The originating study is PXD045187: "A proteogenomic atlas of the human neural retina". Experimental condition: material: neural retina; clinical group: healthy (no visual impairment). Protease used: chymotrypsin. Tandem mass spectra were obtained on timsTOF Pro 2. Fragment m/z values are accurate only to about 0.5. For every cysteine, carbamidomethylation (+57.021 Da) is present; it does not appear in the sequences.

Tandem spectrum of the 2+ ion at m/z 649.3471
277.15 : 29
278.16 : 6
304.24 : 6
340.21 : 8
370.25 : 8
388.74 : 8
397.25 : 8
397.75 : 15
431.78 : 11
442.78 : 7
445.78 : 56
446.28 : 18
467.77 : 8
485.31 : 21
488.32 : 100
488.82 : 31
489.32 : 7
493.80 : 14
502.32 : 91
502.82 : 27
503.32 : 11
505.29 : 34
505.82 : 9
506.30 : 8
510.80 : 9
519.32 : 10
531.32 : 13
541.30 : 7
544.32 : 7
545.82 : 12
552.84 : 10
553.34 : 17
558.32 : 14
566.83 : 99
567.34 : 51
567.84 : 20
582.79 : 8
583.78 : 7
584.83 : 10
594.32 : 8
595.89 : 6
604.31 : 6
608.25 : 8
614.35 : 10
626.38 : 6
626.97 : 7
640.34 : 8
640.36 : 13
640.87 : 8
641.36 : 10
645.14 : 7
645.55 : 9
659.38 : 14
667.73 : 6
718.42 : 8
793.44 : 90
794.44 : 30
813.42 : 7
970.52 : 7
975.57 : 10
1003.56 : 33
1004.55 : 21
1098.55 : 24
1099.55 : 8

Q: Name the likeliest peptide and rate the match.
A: AKERPPNPIEF
Probability: 99%
Next best: none close

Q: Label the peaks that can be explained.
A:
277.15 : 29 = y2-H2O
278.16 : 6 = ?
304.24 : 6 = ?
340.21 : 8 = ?
370.25 : 8 = ?
388.74 : 8 = ?
397.25 : 8 = ?
397.75 : 15 = ?
431.78 : 11 = ?
442.78 : 7 = ?
445.78 : 56 = b8(2+)
446.28 : 18 = ?
467.77 : 8 = ?
485.31 : 21 = b4
488.32 : 100 = ?
488.82 : 31 = ?
489.32 : 7 = ?
493.80 : 14 = ?
502.32 : 91 = b9(2+)
502.82 : 27 = ?
503.32 : 11 = ?
505.29 : 34 = y4
505.82 : 9 = ?
506.30 : 8 = ?
510.80 : 9 = ?
519.32 : 10 = ?
531.32 : 13 = ?
541.30 : 7 = ?
544.32 : 7 = ?
545.82 : 12 = ?
552.84 : 10 = ?
553.34 : 17 = ?
558.32 : 14 = ?
566.83 : 99 = b10(2+)
567.34 : 51 = ?
567.84 : 20 = ?
582.79 : 8 = ?
583.78 : 7 = ?
584.83 : 10 = ?
594.32 : 8 = ?
595.89 : 6 = ?
604.31 : 6 = ?
608.25 : 8 = ?
614.35 : 10 = ?
626.38 : 6 = ?
626.97 : 7 = ?
640.34 : 8 = ?
640.36 : 13 = p-H2O(2+)
640.87 : 8 = ?
641.36 : 10 = ?
645.14 : 7 = ?
645.55 : 9 = ?
659.38 : 14 = ?
667.73 : 6 = ?
718.42 : 8 = ?
793.44 : 90 = b7
794.44 : 30 = b7 iso1
813.42 : 7 = y7
970.52 : 7 = ?
975.57 : 10 = a9
1003.56 : 33 = b9
1004.55 : 21 = b9 iso1
1098.55 : 24 = y9
1099.55 : 8 = y9 iso1

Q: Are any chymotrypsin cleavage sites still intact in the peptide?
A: There are none.

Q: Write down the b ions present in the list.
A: b4, b7, b8, b9 and b10.

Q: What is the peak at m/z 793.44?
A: The m/z 793.44 peak is b7, meaning the first 7 residues (AKERPPN), charge 1+.